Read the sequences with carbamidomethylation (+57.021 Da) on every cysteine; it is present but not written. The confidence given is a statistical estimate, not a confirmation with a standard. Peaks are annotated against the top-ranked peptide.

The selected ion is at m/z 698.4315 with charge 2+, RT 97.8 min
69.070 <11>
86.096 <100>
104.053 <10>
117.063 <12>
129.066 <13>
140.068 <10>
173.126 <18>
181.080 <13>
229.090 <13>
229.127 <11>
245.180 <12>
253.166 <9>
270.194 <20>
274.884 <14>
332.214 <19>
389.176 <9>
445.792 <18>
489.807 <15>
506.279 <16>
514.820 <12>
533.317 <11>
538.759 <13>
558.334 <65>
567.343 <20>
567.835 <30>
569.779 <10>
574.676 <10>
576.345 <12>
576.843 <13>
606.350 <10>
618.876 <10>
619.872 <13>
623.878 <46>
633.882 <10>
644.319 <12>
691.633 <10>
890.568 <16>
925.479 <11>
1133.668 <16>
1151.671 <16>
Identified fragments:
m/z 86.096: imm(L/I)
m/z 245.180: y2
m/z 253.166: b2-NH3
m/z 270.194: b2
m/z 332.214: y3
m/z 445.792: b8++
m/z 506.279: y5
m/z 567.343: b11-H2O++
m/z 567.835: b11-NH3++
m/z 576.345: b11++
m/z 576.843: b11++ iso1
m/z 623.878: b12-H2O++
m/z 890.568: b8
m/z 1133.668: b11-H2O
m/z 1151.671: b11
ID: IRPLSPLLSSSLL
Probability correct: 45%
Also possible: anything else (55%)
Observed mass: 1394.848 Da

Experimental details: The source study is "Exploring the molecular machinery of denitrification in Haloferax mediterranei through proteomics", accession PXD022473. This one is from Haloferax mediterranei ATCC 33500. Membrane pellet solubilised with Triton X-100, enriched by DEAE-Sepharose then Q-Sepharose; TCA precipitation, reduction, alkylation, trypsin in-solution digestion, C18 desalting; Agilent 1290 LC with AdvanceBio peptide mapping column, 6550 QTOF, positive ESI, Auto MS/MS top 20. Conditions of this sample: strain: R-4 (ATCC 33500); material: membrane fraction (detergent micelles); genotype: wild type; treatment: anaerobic with 50 mM nitrate (denitrifying); time: 6 days anaerobic incubation; medium: 20% salt water with 0.5% yeast extract; extract: Triton X-100 solubilised membrane proteins; method: reversed-phase peptide LC, positive ESI QTOF, Auto MS/MS. Peptides were produced with trypsin as the protease. The fragments were produced by CID.